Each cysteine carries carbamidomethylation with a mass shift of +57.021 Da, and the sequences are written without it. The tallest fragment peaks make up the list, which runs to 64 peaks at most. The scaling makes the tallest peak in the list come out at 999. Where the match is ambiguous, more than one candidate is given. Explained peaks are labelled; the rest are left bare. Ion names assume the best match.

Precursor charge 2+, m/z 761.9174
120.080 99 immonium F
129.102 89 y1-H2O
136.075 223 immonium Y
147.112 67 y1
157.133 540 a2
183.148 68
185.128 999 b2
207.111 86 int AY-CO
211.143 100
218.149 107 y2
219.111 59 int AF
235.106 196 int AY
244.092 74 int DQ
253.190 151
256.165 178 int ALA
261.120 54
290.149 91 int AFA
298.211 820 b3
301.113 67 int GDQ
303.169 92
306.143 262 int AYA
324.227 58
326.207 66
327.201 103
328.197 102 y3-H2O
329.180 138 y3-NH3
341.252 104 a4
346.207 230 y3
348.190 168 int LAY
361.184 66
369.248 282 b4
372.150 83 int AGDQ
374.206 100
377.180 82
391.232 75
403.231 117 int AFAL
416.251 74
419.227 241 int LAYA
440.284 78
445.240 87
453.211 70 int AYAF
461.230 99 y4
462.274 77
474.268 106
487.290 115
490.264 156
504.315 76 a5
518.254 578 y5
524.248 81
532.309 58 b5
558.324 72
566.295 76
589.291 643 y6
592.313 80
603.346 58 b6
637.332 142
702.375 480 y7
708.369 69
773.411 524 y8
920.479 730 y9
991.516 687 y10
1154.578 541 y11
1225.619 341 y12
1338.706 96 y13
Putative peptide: ALLAYAFALAGDQAK
Assignment confidence: 0.99
Mods: none
Formula: C71H111N17O20
Error: +0.7 ppm
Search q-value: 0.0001
Precursor neutral mass: 1521.820 Da

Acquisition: Proteins were cut into peptides with trypsin.